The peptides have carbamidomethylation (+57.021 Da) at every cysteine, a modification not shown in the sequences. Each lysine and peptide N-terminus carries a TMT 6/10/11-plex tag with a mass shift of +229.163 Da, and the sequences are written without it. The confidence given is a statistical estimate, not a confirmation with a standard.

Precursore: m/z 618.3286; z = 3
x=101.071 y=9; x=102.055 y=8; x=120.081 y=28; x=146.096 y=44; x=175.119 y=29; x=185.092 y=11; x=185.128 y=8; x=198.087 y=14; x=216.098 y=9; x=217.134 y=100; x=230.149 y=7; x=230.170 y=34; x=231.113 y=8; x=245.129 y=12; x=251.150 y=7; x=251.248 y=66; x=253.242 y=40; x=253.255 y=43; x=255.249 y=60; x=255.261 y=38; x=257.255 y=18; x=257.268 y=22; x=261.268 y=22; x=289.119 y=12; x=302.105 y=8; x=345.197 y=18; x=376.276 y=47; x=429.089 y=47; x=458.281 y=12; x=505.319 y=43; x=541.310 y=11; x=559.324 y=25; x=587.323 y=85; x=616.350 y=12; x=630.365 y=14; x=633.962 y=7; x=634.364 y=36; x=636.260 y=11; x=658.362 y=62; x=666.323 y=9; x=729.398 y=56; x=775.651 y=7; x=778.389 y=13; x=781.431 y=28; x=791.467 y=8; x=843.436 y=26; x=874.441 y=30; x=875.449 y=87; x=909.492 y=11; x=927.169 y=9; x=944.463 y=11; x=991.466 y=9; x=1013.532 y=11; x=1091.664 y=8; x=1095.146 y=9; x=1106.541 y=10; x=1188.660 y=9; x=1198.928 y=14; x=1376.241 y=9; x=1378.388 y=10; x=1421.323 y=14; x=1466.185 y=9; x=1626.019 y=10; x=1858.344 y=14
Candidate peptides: {"DLEAANTQFEEK": 0.99}
Formula: C75[13C]8H131N17[15N]2O28
Theoretical neutral mass: 1851.9620 Da
Share of listed intensity explained: 36%
Cleavages seen: 11 of 11
Protein's organism: Cyprinodon variegatus
Fragment assignments: {"immonium Q": 101.07, "immonium E": 102.06, "immonium F": 120.08, "intact tag": 230.17, "b1": 345.20, "y1": 376.28, "b2": 458.28, "y2": 505.32, "a3": 559.32, "b3": 587.32, "y3-H2O": 616.35, "a4": 630.37, "y3": 634.36, "b4": 658.36, "b5": 729.40, "y4": 781.43, "b6": 843.44, "y5": 909.49}

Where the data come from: The sample comes from Cyprinodon variegatus. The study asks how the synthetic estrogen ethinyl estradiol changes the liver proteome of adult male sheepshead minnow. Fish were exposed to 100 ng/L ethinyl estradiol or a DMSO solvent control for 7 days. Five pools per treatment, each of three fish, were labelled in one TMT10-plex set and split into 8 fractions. Recorded for this sample: run type: fraction series; material: liver; sex: male; TMT mix: 5 ethinyl estradiol 100 ng/L pools and 5 solvent control (DMSO) pools; time: 7 days exposure. Proteins were cut into peptides with trypsin. Source instrument: LTQ Orbitrap Elite.